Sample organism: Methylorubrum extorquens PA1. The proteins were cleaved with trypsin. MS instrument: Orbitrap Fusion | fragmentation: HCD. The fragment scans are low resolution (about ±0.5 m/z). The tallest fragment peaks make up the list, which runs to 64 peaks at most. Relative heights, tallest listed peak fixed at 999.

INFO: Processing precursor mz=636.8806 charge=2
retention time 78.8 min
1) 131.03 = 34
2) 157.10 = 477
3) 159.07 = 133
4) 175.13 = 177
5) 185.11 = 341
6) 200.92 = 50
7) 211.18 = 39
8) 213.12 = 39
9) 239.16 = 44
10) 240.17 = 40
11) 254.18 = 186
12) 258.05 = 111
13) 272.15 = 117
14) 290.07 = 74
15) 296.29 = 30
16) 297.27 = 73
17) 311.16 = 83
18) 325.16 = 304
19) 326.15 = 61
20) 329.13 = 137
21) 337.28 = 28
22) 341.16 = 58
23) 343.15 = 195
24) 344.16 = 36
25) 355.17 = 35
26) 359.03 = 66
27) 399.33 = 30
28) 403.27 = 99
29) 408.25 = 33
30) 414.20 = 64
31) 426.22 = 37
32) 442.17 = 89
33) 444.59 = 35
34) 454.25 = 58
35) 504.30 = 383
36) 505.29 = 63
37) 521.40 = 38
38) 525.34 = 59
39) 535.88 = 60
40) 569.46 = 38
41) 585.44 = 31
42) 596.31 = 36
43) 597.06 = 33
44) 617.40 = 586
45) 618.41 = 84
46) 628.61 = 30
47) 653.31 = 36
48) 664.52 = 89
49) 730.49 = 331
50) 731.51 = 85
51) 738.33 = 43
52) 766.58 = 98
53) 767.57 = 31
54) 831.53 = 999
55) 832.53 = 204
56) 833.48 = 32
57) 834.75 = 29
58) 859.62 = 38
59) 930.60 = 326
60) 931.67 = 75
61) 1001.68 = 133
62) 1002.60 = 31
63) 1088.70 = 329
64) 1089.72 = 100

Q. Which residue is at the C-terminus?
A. Arginine (R).

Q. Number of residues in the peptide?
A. Its length is 12 residues.

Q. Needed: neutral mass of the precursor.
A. M = (m/z − 1.00728) × 2 = 1271.747 Da.

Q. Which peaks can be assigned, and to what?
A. 157.10 = a2+ or y1-H2O+ | 175.13 = y1+ | 185.11 = b2+ | 254.18 = b3-H2O+ | 272.15 = b3+ | 290.07 = y2+ | 325.16 = b4-H2O+ | 343.15 = b4+ | 403.27 = y3+ | 442.17 = b5+ | 504.30 = y4+ | 505.29 = y4+ M+1 | 525.34 = b6-H2O+ | 617.40 = y5+ | 618.41 = y5+ M+1 | 730.49 = y6+ | 731.51 = y6+ M+1 | 831.53 = y7+ | 832.53 = y7+ M+1 | 930.60 = y8+ | 931.67 = y8+ M+1 | 1001.68 = y9+ | 1002.60 = y9+ M+1 | 1088.70 = y10+ | 1089.72 = y10+ M+1

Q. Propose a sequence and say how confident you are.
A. ALSAVTLLTLDR
Assignment confidence: confident

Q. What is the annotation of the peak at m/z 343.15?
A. The peak at m/z 343.15 is assigned to b4+, which represents the first 4 residues (ALSA), charge 1+.

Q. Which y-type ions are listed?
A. y1, y2, y3, y4, y5, y6, y7, y8, y9 and y10.